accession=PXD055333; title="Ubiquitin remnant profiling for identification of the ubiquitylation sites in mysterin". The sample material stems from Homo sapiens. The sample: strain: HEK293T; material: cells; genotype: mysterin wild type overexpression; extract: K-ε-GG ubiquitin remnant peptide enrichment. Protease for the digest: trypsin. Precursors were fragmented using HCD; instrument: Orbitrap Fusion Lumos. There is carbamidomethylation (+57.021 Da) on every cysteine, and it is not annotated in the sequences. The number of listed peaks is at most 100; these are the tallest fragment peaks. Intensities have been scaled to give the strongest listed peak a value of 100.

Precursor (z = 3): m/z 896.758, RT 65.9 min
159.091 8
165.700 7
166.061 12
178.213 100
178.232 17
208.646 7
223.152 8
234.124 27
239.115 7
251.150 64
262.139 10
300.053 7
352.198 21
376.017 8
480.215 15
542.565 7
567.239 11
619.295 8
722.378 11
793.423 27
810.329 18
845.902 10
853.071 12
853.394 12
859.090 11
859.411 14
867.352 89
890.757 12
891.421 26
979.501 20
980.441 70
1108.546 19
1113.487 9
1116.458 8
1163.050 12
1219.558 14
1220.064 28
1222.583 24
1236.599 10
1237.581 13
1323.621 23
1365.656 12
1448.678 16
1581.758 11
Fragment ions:
imm(W)	159.09
a2	223.15
int. HT	239.12
b2	251.15
y2	262.14
b3	352.20
y4	480.22
y5	567.24
b6	722.38
b7	793.42
y7	810.33
b13-H2O++	845.90
y8	867.35
prec-H2O+++	890.76
b8	979.50
y9	980.44
b9	1108.55
y20++	1219.56
y20++ M+1	1220.06
y10	1222.58
b10	1236.60
y11	1323.62
b11	1365.66
b12-H2O	1448.68
Suggested sequence: LHTIEQAWEQETK[GG]LGNESSMDK
Confidence: near certain
Modifications: a diglycine remnant of ubiquitin on K13
Molecular formula: C113H178N32O42S
Cleavages seen: 15 of 21
Organism: Homo sapiens
Residues whose order the peaks leave open: L1-H2, I4-Q6, N16-E17, S19-M20, D21-K22